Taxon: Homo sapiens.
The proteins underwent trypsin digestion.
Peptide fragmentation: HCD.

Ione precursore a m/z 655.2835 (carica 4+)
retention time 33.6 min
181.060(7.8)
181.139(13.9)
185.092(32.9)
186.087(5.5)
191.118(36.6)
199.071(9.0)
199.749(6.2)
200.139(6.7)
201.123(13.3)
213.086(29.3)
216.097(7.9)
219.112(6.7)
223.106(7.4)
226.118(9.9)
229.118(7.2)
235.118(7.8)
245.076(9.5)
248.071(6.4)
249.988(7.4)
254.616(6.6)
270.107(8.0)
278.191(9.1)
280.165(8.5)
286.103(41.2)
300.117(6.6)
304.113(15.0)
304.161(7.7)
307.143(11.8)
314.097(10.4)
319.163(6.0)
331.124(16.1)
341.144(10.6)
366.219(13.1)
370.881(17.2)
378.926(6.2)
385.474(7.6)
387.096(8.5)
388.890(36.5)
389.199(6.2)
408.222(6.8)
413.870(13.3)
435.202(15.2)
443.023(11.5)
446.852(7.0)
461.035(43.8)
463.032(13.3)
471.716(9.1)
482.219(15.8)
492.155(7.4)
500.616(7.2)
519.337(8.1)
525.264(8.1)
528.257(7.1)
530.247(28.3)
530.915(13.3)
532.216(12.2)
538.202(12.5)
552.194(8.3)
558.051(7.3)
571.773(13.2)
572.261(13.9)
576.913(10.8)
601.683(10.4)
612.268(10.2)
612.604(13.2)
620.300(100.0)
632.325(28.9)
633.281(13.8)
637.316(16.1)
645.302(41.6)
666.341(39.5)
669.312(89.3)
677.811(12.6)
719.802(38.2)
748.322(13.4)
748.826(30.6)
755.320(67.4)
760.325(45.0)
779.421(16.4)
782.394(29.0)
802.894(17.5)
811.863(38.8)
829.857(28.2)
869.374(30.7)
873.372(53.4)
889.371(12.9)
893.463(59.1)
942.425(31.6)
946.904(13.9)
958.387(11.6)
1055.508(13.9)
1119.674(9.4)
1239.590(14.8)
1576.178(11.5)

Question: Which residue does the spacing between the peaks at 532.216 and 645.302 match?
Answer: The match is leucine or isoleucine (L/I): gap 113.086, residue mass 113.084.

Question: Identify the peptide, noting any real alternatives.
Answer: KC(cam)QDIDEC(cam)SQDPSLC(cam)LPHGAC(cam)K
P(correct): 0.99

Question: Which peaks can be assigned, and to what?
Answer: 300.117 = int(DPS) | 307.143 = y2+ | 331.124 = int(SQD) | 341.144 = int(QDP) | 389.199 = a3+ | 413.870 = y11+++ | 435.202 = y4+ | 471.716 = y8++ | 528.257 = y9++ | 532.216 = b4+ | 571.773 = y10++ | 572.261 = y5+ | 620.300 = y11++ | 645.302 = b5+ | 669.312 = y6+ | 677.811 = y12++ | 760.325 = b6+ | 782.394 = y7+ | 873.372 = prec+++ | 889.371 = b7+ | 942.425 = y8+ | 1055.508 = y9+ | 1239.590 = y11+